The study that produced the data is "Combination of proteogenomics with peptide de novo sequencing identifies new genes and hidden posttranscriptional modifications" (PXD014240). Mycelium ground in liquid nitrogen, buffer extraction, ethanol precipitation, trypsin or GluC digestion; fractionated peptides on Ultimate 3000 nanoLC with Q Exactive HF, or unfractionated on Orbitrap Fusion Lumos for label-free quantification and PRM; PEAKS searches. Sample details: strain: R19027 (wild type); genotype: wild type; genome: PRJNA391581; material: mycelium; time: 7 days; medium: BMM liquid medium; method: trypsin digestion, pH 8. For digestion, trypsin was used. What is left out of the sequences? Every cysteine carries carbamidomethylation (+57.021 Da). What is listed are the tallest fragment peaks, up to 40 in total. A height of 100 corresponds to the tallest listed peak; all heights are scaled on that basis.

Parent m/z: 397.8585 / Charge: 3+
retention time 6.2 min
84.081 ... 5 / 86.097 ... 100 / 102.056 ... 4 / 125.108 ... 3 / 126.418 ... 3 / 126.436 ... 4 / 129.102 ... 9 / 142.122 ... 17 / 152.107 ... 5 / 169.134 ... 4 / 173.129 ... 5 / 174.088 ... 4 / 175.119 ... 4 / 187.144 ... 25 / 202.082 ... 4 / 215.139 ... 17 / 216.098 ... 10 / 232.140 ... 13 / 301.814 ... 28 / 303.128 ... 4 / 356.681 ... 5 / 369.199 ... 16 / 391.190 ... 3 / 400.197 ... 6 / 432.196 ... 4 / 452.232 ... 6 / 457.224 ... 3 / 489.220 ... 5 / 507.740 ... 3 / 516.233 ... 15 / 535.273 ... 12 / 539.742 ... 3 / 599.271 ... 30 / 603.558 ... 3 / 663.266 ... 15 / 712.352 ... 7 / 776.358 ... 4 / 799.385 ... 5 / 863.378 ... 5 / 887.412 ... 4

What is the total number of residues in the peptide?
10 residues in total.

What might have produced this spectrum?
1. LTNSLM[+15.9949]M[+15.9949]HGR, probability 0.99

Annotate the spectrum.
175.119 y1 | 232.140 y2 | 369.199 y3 | 516.233 y4 | 663.266 y5 | 776.358 y6 | 863.378 y7 | 432.196 y7++ | 489.220 y8++ | 539.742 y9++ | 215.139 b2 | 452.232 y4-CH4SO | 599.271 y5-CH4SO | 712.352 y6-CH4SO | 799.385 y7-CH4SO | 400.197 y7-CH4SO++ | 507.740 y9-CH4SO++ | 187.144 a2 | 174.088 internal NS-CO | 202.082 internal NS | 216.098 internal TN | 303.128 internal TNS | 86.097 L/I immonium

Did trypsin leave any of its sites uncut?
None present.